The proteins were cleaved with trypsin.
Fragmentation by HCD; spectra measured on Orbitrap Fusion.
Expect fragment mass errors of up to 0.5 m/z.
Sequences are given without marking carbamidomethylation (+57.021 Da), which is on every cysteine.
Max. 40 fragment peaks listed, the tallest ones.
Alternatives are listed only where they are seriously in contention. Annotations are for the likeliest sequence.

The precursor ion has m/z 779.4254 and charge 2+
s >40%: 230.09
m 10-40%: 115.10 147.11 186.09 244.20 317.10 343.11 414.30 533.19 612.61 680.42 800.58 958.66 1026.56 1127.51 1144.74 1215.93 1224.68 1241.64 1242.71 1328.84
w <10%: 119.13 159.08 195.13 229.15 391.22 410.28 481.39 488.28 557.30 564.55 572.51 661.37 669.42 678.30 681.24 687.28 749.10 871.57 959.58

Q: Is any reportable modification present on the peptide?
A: No, nothing to report.

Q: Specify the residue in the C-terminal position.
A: Lysine, written K.

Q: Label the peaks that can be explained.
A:
| m/z | ion |
|---|---|
| 147.11 | y1+ +K |
| 244.20 | y2+ +P |
| 391.22 | y3+ +F |
| 800.58 | y7+ |
| 871.57 | y8+ +A |
| 958.66 | y9+ +S |
| 1144.74 | y10+ +W |
| 1215.93 | y11+ +A |
| 1328.84 | y12+ +I |
| 230.09 | b2+ +TQ |
| 343.11 | b3+ +I |
| 414.30 | b4+ +A |
| 687.28 | b6+ +WS |
| 557.30 | y5-H2O+ |
| 1127.51 | y10-NH3+ |
| 669.42 | b6-H2O+ |
| 572.51 | a5+ |
| 1026.56 | a10+ |
| 159.08 | imm W |
| 959.58 | y9+ isotope |

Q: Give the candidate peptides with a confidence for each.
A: TQIAWSAPQALFPK (0.99)

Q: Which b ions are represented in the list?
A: b2, b3, b4 and b6.